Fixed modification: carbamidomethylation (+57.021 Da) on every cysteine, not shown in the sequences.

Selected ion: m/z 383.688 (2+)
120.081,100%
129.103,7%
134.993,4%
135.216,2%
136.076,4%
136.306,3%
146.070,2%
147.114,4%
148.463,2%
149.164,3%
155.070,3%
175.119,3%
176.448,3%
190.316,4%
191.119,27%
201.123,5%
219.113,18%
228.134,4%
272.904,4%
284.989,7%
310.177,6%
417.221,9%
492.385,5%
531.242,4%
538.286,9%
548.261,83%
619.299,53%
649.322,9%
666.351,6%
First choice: FAMNQR (prob. 0.90)
Mods: none
Matched intensity: 75%
Backbone bonds with an ion: 4 of 5
Order taken from the database: N4-Q5
Annotation: 175.12 is y1; 417.22 is y3; 548.26 is y4; 619.30 is y5; 219.11 is b2; 191.12 is a2; 120.08 is imm F

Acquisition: This sample is of Homo sapiens origin. Enzyme used for proteolysis: trypsin. Fragmentation used: HCD.